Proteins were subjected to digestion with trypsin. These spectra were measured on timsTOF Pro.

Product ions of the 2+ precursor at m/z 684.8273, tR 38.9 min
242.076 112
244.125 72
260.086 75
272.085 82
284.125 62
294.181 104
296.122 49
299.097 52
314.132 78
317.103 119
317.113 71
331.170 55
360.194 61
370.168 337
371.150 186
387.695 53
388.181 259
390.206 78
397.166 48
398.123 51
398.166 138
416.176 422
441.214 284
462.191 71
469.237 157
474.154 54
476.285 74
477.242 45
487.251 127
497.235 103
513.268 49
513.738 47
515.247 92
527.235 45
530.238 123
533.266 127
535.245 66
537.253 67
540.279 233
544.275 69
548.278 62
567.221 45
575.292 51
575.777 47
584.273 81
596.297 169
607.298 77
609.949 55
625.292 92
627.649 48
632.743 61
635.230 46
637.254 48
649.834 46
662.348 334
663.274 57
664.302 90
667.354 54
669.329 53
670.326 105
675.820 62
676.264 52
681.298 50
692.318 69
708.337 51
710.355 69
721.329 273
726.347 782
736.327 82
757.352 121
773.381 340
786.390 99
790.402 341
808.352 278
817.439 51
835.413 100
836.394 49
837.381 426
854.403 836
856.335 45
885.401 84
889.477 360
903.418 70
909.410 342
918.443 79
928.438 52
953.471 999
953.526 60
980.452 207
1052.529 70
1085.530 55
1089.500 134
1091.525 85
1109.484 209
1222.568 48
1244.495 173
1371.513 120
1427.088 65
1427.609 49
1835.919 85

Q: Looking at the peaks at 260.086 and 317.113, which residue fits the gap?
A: For a gap of 57.027, the match is glycine (G), with residue mass 57.021.

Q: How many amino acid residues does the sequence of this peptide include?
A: 13 residues long.

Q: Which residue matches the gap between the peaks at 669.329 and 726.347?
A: The two peaks differ by 57.018; this matches glycine (G), residue mass 57.021.

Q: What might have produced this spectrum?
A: GSDGVVQGEVM[+15.9949]FK
Conf.: 0.99

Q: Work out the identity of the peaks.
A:
| m/z | ion |
|---|---|
| 294.181 | y2+ |
| 441.214 | y3+ |
| 540.279 | y4+ |
| 669.329 | y5+ |
| 726.347 | y6+ |
| 854.403 | y7+ |
| 953.471 | y8+ |
| 477.242 | y8++ |
| 1052.529 | y9+ |
| 260.086 | b3+ |
| 317.113 | b4+ |
| 416.176 | b5+ |
| 515.247 | b6+ |
| 928.438 | b10+ |
| 476.285 | y4-CH4SO+ |
| 662.348 | y6-CH4SO+ |
| 708.337 | y6-H2O+ |
| 790.402 | y7-CH4SO+ |
| 836.394 | y7-H2O+ |
| 837.381 | y7-NH3+ |
| 889.477 | y8-CH4SO+ |
| 242.076 | b3-H2O+ |
| 299.097 | b4-H2O+ |
| 398.166 | b5-H2O+ |
| 497.235 | b6-H2O+ |
| 625.292 | b7-H2O+ |
| 388.181 | a5+ |
| 487.251 | a6+ |
| 675.820 | p-H2O++ |

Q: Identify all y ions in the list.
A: y2, y3, y4, y5, y6, y7, y8 and y9.

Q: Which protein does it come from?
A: Alpha-2-macroglobulin (LOC109103359, A0A9R0AEQ3, Cyprinus carpio), residues 525 to 537 (other genes whose proteins hold it: 6).

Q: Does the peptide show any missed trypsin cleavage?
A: The peptide contains none.

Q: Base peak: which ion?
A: The ion at m/z 953.471 is y8+, corresponding to the last 8 residues (VQGEVMFK), charge 1+.